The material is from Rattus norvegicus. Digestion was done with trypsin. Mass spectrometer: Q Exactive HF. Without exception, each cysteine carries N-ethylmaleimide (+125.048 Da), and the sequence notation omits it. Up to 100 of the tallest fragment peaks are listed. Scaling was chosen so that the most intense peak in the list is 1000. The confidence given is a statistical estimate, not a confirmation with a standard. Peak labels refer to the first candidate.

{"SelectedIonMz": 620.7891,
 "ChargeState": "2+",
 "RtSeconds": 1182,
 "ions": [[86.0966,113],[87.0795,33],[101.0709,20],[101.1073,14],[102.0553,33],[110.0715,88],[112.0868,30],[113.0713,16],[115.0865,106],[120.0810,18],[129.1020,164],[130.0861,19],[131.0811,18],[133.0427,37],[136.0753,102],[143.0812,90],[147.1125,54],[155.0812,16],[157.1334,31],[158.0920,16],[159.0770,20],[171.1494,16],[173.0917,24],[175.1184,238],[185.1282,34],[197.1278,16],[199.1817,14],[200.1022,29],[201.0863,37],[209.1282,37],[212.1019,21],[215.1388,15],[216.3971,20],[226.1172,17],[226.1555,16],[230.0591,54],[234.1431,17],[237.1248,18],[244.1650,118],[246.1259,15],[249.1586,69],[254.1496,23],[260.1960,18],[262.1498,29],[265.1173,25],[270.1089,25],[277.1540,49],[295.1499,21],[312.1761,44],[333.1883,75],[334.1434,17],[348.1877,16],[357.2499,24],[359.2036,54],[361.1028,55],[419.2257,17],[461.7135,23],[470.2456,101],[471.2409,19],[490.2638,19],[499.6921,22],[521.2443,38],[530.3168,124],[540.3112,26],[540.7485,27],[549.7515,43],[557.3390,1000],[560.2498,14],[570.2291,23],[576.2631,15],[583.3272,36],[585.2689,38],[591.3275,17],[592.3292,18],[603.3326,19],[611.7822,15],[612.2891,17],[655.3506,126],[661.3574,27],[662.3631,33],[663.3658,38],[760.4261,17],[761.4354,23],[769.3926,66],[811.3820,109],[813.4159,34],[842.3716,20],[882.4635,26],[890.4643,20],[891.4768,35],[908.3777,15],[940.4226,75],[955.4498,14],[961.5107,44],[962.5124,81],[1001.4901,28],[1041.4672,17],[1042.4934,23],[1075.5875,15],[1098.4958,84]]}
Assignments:
175.1184 y1 +R
262.1498 y2 +S
333.1883 y3 +A
470.2456 y4 +H
583.3272 y5 +L
811.3820 y6 +C
940.4226 y7 +E
1041.4672 y8 +T
521.2443 y8(2+)
1098.4958 y9 +G
549.7515 y9(2+)
585.2689 y10(2+) +A
143.0812 b2 +AA
200.1022 b3 +G
158.0920 y1-NH3
461.7135 y7-H2O(2+)
540.7485 y9-H2O(2+)
576.2631 y10-H2O(2+)
115.0865 a2
611.7822 precursor-H2O(2+)
86.0966 imm L/I
102.0553 imm E
110.0715 imm H
112.0868 imm R-NH3
612.2891 precursor-H2O(2+) M+1
Candidates:
* AAGTECLHASR (secure)
Modifications: only the fixed ones | Elemental formula: C50H81N17O18S | Calculated monoisotopic mass: 1239.5666 Da | Intensity explained: 30% | Bond coverage: 10 of 10 | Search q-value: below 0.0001 | Protein match: Acylglycerol kinase, mitochondrial (Agk, D3Z9L0) | Residues: 428-438 | Protein's organism: Rattus norvegicus | Precursor neutral mass: 1239.564 Da